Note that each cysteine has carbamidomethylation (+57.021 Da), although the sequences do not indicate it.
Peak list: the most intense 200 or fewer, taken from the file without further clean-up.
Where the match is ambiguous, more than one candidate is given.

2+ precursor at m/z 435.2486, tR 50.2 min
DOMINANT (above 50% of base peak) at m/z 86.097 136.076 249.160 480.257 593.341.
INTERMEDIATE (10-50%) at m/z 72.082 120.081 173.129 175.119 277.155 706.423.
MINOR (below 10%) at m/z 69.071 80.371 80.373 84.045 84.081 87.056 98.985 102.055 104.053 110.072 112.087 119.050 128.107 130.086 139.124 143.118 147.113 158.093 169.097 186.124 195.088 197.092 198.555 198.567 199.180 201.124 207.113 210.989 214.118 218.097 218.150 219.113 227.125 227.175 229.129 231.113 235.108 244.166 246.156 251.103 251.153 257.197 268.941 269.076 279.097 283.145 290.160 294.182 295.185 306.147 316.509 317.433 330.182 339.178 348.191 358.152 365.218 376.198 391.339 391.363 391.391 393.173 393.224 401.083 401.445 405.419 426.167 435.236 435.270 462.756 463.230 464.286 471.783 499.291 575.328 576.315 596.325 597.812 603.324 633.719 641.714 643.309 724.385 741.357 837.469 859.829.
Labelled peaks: 175.119 y1 | 246.156 y2 | 393.224 y3 | 480.257 y4 | 593.341 y5 | 706.423 y6 | 277.155 b2 | 158.093 y1-NH3 | 229.129 y2-NH3 | 376.198 y3-NH3 | 463.230 y4-NH3 | 575.328 y5-H2O | 576.315 y5-NH3 | 249.160 a2 | 173.129 int(IS-CO) | 199.180 int(LI-CO) | 201.124 int(IS) | 207.113 int(SF-CO) | 219.113 int(FA) | 227.175 int(LI) | 235.108 int(SF) | 306.147 int(SFA) | 330.182 int(ISF-H2O) | 348.191 int(ISF) | 86.097 immonium L/I | 112.087 immonium R-NH3 | 120.081 immonium F | 136.076 immonium Y
Interpretation: YLISFAR (0.99)
Modifications: none
Formula: C42H64N10O10
Calculated mass: 868.4807 Da
Share of listed intensity explained: 78%
Neutral mass: 868.483 Da
Residues whose order the peaks leave open: none

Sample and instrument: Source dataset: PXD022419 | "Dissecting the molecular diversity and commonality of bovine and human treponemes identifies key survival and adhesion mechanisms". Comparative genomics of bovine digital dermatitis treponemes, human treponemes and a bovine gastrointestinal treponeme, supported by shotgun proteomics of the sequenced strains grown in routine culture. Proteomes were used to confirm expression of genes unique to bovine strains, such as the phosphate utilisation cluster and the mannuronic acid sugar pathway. Conditions of this sample: organism: Treponema phagedenis; material: cell pellet. Protein cleavage by trypsin. The mass spectrometer was Q Exactive.